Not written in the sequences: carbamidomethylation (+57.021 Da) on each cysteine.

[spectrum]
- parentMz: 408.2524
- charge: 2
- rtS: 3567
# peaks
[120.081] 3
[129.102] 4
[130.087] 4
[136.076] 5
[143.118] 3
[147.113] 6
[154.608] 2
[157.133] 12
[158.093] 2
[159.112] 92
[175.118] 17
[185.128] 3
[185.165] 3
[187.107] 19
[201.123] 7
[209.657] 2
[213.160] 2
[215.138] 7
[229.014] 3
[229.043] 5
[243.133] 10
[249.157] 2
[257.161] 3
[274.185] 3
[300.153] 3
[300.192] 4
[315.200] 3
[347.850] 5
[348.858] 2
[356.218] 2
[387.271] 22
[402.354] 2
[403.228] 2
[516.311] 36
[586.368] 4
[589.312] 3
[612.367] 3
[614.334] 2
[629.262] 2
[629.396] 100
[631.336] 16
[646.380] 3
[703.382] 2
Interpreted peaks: y_1-NH3 (158.093), a_2 (159.112), y_1 (175.118), int. VL-CO (185.165), b_2 (187.107), int. VL (213.160), int. LE-CO (215.138), int. LE (243.133), y_2-NH3 (257.161), y_2 (274.185), b_3 (300.192), y_5^2 (315.200), y_6-NH3^2 (356.218), y_3 (387.271), y_4 (516.311), y_5-NH3 (612.367), y_5 (629.396)
Top candidate: SVLELVR
How sure: confident
Other possibilities: none found
Cleavages seen: 5 of 6
Protein: Ribosomal protein S6 kinase alpha-4 (RPS6KA4, O75676)
Residues: 87-93
Measured neutral mass: 814.490 Da
Residues whose order the peaks leave open: S1-V2

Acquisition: The sample material stems from Homo sapiens. Enzyme: trypsin. Tandem mass spectra were obtained on Orbitrap Eclipse by means of HCD fragmentation.